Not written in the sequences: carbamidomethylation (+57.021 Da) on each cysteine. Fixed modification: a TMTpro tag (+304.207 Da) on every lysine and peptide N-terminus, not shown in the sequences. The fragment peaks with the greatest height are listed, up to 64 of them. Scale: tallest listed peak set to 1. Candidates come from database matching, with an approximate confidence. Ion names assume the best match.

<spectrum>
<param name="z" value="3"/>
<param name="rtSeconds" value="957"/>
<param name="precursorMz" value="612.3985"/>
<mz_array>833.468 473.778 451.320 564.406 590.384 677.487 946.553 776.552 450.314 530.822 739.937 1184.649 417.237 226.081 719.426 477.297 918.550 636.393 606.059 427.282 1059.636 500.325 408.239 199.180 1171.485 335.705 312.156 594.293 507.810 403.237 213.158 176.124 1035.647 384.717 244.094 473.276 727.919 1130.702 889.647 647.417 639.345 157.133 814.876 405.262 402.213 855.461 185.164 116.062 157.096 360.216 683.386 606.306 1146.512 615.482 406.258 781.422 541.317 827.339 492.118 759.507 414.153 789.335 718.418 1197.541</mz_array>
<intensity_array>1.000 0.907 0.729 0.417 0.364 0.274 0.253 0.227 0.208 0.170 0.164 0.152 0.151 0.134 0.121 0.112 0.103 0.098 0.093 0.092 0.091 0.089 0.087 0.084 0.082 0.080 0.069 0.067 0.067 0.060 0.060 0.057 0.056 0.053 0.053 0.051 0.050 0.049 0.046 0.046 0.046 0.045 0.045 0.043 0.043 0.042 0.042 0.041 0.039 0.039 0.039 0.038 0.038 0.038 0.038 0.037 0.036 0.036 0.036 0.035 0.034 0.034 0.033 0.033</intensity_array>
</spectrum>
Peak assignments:
185.164  int. IV-CO
213.158  int. IV
226.081  int. EN-H2O
244.094  int. EN
406.258  b1
451.320  y1
477.297  b2
564.406  y2
590.384  b3
677.487  y3
719.426  b4
776.552  y4
833.468  b5
889.647  y5
946.553  b6
1059.636  b7
Leading candidate: TALENLIVLLK (firm, 99%)
Chemical formula: C73[13C]14H153N15[15N]4O22; Mass error: -2.8 ppm; Backbone bonds with an ion: 10 of 10; From protein: E3 ubiquitin-protein ligase HECTD1 (HECTD1, Q9ULT8); Position in protein: 891-901; Order not shown by the fragments: none

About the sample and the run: The sample under study is from Homo sapiens. The sample: run type: fraction series; material: spinal cord tissue; extract: high-pH reversed-phase peptide fraction; fraction: 43. Digestion enzyme: trypsin. Spectra from Orbitrap Astral, fragmentation method HCD.